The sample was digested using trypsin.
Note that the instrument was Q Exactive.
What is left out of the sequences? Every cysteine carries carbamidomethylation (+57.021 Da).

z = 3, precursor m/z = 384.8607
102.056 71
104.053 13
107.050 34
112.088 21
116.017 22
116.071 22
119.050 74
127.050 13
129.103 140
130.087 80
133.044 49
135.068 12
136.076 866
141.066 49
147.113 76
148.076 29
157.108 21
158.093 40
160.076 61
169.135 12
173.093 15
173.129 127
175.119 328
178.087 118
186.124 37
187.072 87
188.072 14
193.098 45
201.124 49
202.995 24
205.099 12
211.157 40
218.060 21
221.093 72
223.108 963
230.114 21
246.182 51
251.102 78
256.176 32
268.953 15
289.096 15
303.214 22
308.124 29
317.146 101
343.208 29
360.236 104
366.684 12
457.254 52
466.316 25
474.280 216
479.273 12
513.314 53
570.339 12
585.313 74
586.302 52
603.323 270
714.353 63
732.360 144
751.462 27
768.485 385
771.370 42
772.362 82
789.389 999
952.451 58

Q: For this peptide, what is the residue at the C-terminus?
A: The residue is arginine (R).

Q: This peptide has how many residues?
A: The peptide is 10 residues long.

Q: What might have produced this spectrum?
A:
* ISYGEENGKR (0.99)

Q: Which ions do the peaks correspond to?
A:
789.389 y7
223.108 int(SY-CO)
136.076 imm Y
175.119 y1
603.323 y5
474.280 y4
732.360 y6
173.129 a2
360.236 y3
187.072 int(GE)
772.362 y7-NH3
251.102 int(SY)
585.313 y5-H2O
221.093 int(YG)
102.056 imm E
714.353 y6-H2O
952.451 y8
586.302 y5-NH3
457.254 y4-NH3
201.124 b2
193.098 int(YG-CO)
771.370 y7-H2O
158.093 y1-NH3
186.124 int(GK)
308.124 int(SYG)
343.208 y3-NH3
303.214 y2
112.088 imm R-NH3
157.108 y1-H2O
366.684 y6++

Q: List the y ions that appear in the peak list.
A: y1, y2, y3, y4, y5, y6, y7 and y8.

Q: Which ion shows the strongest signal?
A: Peak at m/z 789.389, assigned y7: the last 7 residues (GEENGKR), charge 1+.

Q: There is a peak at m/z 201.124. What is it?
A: The ion observed at m/z 201.124 is b2. It represents the first 2 residues (IS), charge 1+.

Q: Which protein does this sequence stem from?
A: Nucleotidyl transferase domain-containing protein (HMPREF9195_01966, A0AA87TEI5, Treponema medium), residues 186 to 195.